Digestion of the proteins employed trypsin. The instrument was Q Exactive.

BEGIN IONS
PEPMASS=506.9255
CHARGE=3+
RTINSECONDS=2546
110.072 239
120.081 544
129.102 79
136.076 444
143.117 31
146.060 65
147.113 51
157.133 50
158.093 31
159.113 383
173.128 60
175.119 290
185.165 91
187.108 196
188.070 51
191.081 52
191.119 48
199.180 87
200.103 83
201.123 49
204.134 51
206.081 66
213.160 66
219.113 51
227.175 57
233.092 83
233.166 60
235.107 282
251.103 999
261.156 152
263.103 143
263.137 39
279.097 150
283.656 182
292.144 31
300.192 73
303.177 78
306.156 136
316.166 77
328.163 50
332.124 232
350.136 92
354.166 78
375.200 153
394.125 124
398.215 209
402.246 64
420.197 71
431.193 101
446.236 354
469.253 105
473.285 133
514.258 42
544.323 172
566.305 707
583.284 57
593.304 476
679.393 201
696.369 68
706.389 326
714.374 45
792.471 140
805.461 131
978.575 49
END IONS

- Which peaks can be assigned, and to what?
  147.113 y1 | 261.156 y2 | 398.215 y3 | 469.253 y4 | 566.305 y5 | 283.656 y5^2+ | 679.393 y6 | 792.471 y7 | 978.575 y9 | 279.097 b2 | 394.125 b3 | 129.102 y1-H2O | 251.103 a2 | 159.113 int(SV-CO) | 185.165 int(VL-CO) | 187.108 int(SV) | 199.180 int(LL-CO) | 213.160 int(VL) | 227.175 int(LL) | 235.107 int(FS) | 263.103 int(DF) | 300.192 int(SVL) | 306.156 int(PAH) | 332.124 int(DFS-H2O) | 350.136 int(DFS) | 420.197 int(PAHN) | 110.072 immonium H | 120.081 immonium F | 136.076 immonium Y

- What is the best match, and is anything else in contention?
  DYDFSVLLPAHNK (very strong, 99%)

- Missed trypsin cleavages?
  No.